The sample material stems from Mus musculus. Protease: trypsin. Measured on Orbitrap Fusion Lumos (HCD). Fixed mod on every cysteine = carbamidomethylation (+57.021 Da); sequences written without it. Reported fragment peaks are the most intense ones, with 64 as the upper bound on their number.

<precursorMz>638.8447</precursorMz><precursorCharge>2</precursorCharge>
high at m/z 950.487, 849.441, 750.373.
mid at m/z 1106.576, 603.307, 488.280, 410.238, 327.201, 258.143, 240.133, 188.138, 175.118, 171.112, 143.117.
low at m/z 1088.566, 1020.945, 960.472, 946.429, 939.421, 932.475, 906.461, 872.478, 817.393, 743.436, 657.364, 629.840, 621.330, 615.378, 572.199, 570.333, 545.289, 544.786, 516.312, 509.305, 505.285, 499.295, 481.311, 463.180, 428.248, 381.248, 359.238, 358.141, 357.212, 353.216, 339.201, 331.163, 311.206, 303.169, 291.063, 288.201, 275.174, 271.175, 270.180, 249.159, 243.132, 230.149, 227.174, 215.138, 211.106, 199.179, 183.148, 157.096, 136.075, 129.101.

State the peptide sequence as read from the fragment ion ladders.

The neutral mass of the precursor (m/z 638.8447, 2+) is 1275.675 Da.

y series | from C-terminus | start H2O + H+ (19.018):
y1 175.118: +156.100 = R
y2 288.201: +113.083 = L/I
y3 359.238: +71.037 = A
y4 488.280: +129.042 = E
y5 603.307: +115.027 = D
y6 750.373: +147.066 = F
y7 849.441: +99.068 = V
y8 950.487: +101.046 = T
y? 1106.576: +156.089 = maybe R, or G + V; order not shown
Intact peptide (MH+) less the final y ion: 170.11 = maybe A + V, or G + L/I; order not shown

b series read N-terminus first; origin at a proton (1.007):
b2 171.112: +170.105 = maybe A + V, or G + L/I; order not shown
b? 327.201: +156.089 = maybe R, or G + V; order not shown
b? 428.248: +101.047 = T

Putting the steps together: <gap 170.105><gap 156.089>TVFDEALR. This is not a full sequence. Read L as L or I.

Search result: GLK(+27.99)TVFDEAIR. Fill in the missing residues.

- GL: calculated 170.106, observed 170.105
- K(+27.99): calculated 156.090, observed 156.089
The peptide's calculated mass is 1275.682 Da.

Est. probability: 90%
Fragment annotation:
mz,ion
143.117,a2
171.112,b2
175.118,y1
230.149,internal K(+27.99)T-CO
240.133,internal K(+27.99)T-H2O
258.143,internal K(+27.99)T
270.180,internal LK(+27.99)
271.175,y2-NH3
288.201,y2
327.201,b3
339.201,internal K(+27.99)TV-H2O
357.212,internal K(+27.99)TV
359.238,y3
410.238,b4-H2O
428.248,b4
463.180,internal FDEA
488.280,y4
509.305,b5-H2O
544.786,y9-H2O++
545.289,y9-H2O++ 13C
603.307,y5
629.840,prec-H2O++
750.373,y6
849.441,y7
932.475,y8-H2O
950.487,y8
1088.566,y9-H2O
1106.576,y9